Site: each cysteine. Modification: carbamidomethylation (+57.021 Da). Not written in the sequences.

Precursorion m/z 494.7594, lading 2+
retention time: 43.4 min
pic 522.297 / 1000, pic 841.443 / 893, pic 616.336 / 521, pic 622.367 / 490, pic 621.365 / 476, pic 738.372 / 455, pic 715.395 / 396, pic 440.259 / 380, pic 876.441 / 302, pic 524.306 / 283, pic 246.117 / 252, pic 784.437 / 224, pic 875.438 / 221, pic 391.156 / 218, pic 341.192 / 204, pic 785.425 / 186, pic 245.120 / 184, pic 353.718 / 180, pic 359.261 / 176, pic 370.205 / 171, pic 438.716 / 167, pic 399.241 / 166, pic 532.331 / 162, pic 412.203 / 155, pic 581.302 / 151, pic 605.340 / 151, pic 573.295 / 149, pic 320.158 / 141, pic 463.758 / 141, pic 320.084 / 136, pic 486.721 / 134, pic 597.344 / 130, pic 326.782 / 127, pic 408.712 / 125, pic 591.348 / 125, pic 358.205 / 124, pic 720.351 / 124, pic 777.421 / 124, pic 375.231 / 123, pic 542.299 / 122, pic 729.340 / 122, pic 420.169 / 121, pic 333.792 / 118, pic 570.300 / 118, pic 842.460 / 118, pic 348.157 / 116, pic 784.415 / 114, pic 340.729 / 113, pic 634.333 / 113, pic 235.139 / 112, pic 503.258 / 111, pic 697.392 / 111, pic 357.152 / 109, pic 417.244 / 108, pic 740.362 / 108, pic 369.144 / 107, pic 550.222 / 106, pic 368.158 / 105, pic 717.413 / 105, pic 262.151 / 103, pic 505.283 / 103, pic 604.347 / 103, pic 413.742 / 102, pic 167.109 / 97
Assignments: 262.151 is y2 +SR, 375.231 is y3 +L, 522.297 is y4 +F, 621.365 is y5 +V, 784.437 is y6 +Y, 841.443 is y7 +G, 368.158 is b3 +FGY, 245.120 is y2-NH3, 358.205 is y3-NH3, 604.347 is y5-NH3, 320.158 is GYV internal
Sequences that fit: {"FGYVFLSR": "99%"}
Modifications: none
Calculated monoisotopic mass: 987.5178 Da
Precursor error: -13.7 ppm
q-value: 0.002
Order not shown by the fragments: S7-R8

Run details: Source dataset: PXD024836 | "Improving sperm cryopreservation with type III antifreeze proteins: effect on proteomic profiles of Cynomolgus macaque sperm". Cleaved with trypsin. The experiment used timsTOF Pro as its mass spectrometer.